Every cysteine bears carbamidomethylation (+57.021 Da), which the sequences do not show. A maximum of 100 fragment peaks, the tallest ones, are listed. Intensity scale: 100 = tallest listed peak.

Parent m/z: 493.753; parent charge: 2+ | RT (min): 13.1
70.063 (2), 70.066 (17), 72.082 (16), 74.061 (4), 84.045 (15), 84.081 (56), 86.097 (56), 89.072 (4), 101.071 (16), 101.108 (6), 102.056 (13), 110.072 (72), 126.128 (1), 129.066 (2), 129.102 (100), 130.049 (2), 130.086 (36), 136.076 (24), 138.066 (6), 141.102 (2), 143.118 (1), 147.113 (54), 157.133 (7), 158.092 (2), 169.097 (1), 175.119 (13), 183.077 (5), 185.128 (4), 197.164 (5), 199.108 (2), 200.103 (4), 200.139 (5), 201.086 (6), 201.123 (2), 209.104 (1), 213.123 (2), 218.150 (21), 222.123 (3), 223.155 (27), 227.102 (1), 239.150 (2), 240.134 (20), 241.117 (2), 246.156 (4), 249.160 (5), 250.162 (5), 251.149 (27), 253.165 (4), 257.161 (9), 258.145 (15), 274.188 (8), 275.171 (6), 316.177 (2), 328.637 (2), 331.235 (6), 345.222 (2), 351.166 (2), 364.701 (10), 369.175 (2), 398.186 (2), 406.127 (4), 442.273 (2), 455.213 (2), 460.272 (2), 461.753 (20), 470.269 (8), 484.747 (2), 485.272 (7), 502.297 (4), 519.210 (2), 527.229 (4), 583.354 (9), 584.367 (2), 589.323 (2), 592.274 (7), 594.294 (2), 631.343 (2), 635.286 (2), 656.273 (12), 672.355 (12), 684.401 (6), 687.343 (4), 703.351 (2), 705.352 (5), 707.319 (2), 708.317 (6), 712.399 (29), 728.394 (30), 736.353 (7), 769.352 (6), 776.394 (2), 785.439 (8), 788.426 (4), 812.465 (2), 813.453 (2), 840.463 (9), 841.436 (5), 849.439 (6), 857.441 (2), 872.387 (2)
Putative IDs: {"HLM(ox)EELAK": 0.99}
PTMs: oxidation on M3
Formula: C42H71N11O14S
Monoisotopic mass: 985.4903 Da
Bonds covered: 7 of 7
Taxon: Myxococcus xanthus
Residues the ladder does not order: none
Peak identities:
129.10	y1-H2O
110.07	imm(H)
84.08	imm(K-NH3)
86.10	imm(L/I)
147.11	y1
130.09	y1-NH3
223.16	a2
251.15	b2
218.15	y2
461.75	p-CH4SO++
84.05	imm(E-H2O)
102.06	imm(E)
672.36	y6-CH4SO
656.27	b5
785.44	y7-CH4SO
592.27	b5-CH4SO
736.35	y6
769.35	b6
101.11	imm(K)
331.24	y3
849.44	y7
705.35	b6-CH4SO
200.14	y2-H2O
406.13	int. M(ox)EE
527.23	b4
201.12	y2-NH3
519.21	int. LM(ox)EE
398.19	b3
442.27	y4-H2O
776.39	b7-CH4SO
460.27	y4
484.75	p-H2O++
589.32	y5
328.64	b5++
Likely also present: LRAELEQK/2 at m/z 493.79, with y2 275.17, b4 470.27, b5 583.35, b6 712.40, b7 840.46

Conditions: The sample is from Myxococcus xanthus DK 1622. The sample: strain: DK1622 derivative. Enzyme used for proteolysis: trypsin. Data were collected on Q Exactive.